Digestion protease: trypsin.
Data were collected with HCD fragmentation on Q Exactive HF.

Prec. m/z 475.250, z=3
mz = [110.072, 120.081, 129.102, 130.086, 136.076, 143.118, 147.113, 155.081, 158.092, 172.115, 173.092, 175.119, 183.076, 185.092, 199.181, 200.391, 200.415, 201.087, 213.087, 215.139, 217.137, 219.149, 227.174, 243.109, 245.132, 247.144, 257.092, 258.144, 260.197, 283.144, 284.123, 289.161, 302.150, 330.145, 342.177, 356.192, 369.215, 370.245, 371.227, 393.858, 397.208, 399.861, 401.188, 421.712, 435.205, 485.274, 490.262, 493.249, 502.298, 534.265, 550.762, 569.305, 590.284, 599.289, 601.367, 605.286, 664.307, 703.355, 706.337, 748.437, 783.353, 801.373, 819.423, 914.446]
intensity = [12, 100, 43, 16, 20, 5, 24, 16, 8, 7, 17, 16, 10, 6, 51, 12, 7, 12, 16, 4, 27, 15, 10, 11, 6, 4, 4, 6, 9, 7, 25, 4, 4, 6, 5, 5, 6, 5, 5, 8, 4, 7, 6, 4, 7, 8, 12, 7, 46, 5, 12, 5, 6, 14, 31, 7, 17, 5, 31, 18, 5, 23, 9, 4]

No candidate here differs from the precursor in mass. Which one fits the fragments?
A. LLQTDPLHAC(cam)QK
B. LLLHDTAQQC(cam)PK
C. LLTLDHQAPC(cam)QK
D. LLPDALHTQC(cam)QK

(D)

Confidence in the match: secure
Peak identities: [(199.181, "a2"), (129.102, "y1-H2O"), (284.123, "int PDA"), (147.113, "y1"), (801.373, "y6"), (664.307, "y5"), (130.086, "y1-NH3"), (599.289, "y10(2+)"), (110.072, "Imm-H"), (550.762, "y9(2+)"), (227.174, "b2"), (435.205, "y3"), (399.861, "y10(3+)"), (493.249, "y8(2+)"), (590.284, "y10-H2O(2+)"), (258.144, "y2-NH3"), (401.188, "y6(2+)"), (534.265, "int PDALH"), (783.353, "y6-H2O"), (397.208, "int LPDA"), (914.446, "y7")]